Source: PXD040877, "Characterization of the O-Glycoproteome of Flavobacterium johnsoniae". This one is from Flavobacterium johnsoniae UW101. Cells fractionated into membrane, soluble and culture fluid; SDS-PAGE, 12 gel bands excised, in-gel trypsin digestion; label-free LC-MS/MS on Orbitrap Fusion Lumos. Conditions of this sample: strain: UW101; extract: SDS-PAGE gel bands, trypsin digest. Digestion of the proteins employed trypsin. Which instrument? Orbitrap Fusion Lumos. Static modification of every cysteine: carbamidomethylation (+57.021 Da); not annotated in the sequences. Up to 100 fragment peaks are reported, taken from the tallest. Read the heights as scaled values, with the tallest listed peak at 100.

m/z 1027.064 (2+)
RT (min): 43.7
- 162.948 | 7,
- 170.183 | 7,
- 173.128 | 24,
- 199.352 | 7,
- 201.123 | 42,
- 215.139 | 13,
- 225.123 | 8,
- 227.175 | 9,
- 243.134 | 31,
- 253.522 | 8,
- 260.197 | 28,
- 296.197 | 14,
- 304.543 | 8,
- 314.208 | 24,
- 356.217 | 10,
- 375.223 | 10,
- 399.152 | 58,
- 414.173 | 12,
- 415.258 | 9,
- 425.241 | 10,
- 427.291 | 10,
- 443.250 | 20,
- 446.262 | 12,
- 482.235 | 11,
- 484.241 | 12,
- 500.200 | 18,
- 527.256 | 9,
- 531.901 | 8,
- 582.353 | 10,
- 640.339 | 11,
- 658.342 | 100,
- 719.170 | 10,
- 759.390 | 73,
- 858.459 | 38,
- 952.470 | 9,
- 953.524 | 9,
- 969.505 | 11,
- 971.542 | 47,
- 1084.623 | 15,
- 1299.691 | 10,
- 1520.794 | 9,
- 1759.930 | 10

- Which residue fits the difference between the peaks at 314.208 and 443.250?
  Between the peaks lies a gap of 129.042, matching glutamate (E), for which the residue mass is 129.043.

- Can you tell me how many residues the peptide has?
  The peptide has 20 residues.

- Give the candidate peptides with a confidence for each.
  SLLELGGNNAIIVTPDADIK
Assignment confidence: 99%
Other candidates: none found

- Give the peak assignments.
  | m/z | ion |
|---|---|
| 658.342 | y6 |
| 759.390 | y7 |
| 399.152 | int PDAD |
| 971.542 | y9 |
| 201.123 | b2 |
| 858.459 | y8 |
| 243.134 | int LE |
| 260.197 | y2 |
| 314.208 | b3 |
| 173.128 | a2 |
| 443.250 | b4 |
| 1084.623 | y10 |
| 296.197 | b3-H2O |
| 215.139 | int LE-CO |
| 446.262 | y4 |
| 969.505 | b10 |
| 425.241 | b4-H2O |
| 356.217 | int LLE |
| 375.223 | y3 |
| 427.291 | int IIVT |
| 227.175 | int LL |
| 953.524 | y9-H2O |
| 952.470 | b10-NH3 |
| 415.258 | a4 |
| 225.123 | int LE-H2O |

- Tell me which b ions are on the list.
  b2, b3, b4 and b10.

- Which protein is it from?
  aldehyde dehydrogenase (NAD(+)) (Fjoh_1225, A5FKL2), residues 266 to 285.